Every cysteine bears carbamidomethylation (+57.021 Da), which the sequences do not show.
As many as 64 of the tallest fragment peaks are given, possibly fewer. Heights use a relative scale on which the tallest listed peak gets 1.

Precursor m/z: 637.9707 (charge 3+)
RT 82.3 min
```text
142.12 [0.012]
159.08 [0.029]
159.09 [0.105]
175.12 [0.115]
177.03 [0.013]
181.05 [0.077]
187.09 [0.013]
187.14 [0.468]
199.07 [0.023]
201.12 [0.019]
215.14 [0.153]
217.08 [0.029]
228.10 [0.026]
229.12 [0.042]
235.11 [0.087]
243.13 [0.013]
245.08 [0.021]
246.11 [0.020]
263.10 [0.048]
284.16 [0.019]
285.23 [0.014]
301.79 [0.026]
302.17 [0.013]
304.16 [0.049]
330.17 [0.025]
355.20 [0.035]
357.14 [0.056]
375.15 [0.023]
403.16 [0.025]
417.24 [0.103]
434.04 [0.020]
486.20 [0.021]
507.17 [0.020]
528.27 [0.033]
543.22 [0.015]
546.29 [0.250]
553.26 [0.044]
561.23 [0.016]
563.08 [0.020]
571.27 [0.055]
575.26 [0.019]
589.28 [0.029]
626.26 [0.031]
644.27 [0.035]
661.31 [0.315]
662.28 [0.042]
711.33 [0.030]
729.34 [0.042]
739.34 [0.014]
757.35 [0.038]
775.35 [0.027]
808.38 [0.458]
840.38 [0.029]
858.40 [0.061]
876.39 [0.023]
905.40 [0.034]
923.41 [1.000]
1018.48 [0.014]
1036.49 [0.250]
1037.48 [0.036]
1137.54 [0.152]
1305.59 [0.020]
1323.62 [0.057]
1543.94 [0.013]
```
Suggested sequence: TLSASEWTIDFDELER
Assignment confidence: very high, 99%
Other contenders: none in contention
Elemental formula: C84H126N20O31; Error: +0.3 ppm; Share of listed intensity explained: 86%; Bonds covered: 12 of 15; Protein: Aminotransferase class I/classII large domain-containing protein (SMACR_04085, A0A8S8ZGY7); Taxon: Sordaria macrospora
Annotated peaks: [(175.12, "y1"), (304.16, "y2"), (417.24, "y3"), (546.29, "y4"), (661.31, "y5"), (808.38, "y6"), (923.41, "y7"), (1036.49, "y8"), (1137.54, "y9"), (1323.62, "y10"), (215.14, "b2"), (302.17, "b3"), (589.28, "b6"), (528.27, "y4-H2O"), (905.40, "y7-H2O"), (1018.48, "y8-H2O"), (840.38, "y14-H2O 2+"), (284.16, "b3-H2O"), (355.20, "b4-H2O"), (571.27, "b6-H2O"), (757.35, "b7-H2O"), (858.40, "b8-H2O"), (187.14, "a2"), (159.08, "SA internal"), (199.07, "SE-H2O internal"), (201.12, "LS internal"), (217.08, "SE internal"), (228.10, "SAS-H2O internal"), (229.12, "ID internal"), (235.11, "DF-CO internal"), (243.13, "EL internal"), (245.08, "DE internal"), (246.11, "SAS internal"), (263.10, "DF internal"), (330.17, "TID internal"), (375.15, "SASE internal"), (403.16, "SEW internal"), (507.17, "DFDE internal"), (159.09, "imm W")]

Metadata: The sample material stems from Sordaria macrospora. Recorded for this sample: strain: R19027 (wild type); genotype: wild type; genome: PRJNA391581; material: mycelium; time: 7 days; medium: BMM liquid medium; method: trypsin digestion, pH 8. Proteins were cut into peptides with trypsin.